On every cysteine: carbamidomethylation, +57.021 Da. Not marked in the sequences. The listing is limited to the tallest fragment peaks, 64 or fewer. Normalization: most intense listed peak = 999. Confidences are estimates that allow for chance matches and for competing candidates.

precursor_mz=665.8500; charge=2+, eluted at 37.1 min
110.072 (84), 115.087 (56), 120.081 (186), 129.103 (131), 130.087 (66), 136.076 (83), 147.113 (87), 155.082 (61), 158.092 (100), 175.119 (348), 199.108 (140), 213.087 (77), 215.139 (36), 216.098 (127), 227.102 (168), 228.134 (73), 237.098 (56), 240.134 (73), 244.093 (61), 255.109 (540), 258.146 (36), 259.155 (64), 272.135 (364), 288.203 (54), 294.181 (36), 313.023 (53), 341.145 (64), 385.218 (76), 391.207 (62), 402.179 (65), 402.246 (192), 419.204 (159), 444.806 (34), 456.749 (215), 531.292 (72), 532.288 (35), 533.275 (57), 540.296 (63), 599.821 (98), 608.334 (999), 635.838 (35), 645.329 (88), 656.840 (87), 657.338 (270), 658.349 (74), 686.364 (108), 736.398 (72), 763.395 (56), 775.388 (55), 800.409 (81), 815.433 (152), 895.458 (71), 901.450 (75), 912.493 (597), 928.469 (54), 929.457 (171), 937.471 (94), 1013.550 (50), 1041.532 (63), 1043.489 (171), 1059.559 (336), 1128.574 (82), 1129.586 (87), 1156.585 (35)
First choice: DRFPGLNENLR
How sure: 0.99
Modifications: none
Calculated mass: 1329.6789 Da
Mass error: +4.9 ppm
Backbone bonds with an ion: 9 of 10
Source protein: Dedicator of cytokinesis protein 8 (DOCK8, Q8NF50)
Position in protein: 1387-1397
Observed mass: 1329.685 Da
Residues the ladder does not order: G5-L6
Explained peaks: 120.081 = imm F; 155.082 = internal-PG; 158.092 = y1-NH3; 175.119 = y1; 216.098 = internal-NE-CO; 228.134 = internal-LN; 244.093 = internal-NE; 255.109 = b2-NH3; 272.135 = b2; 288.203 = y2; 385.218 = y3-NH3; 391.207 = a3; 402.179 = b3-NH3; 402.246 = y3; 419.204 = b3; 456.749 = y8++; 531.292 = y4; 599.821 = y10-NH3++; 608.334 = y10++; 645.329 = y5; 656.840 = precursor-H2O++; 657.338 = precursor-NH3++; 686.364 = b6; 800.409 = b7; 815.433 = y7; 895.458 = y8-NH3; 901.450 = a8; 912.493 = y8; 929.457 = b8; 1043.489 = b9; 1059.559 = y9; 1128.574 = a10; 1129.586 = a10 isotope; 1156.585 = b10

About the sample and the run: Taxonomy: Homo sapiens. Fragment ions were generated by HCD.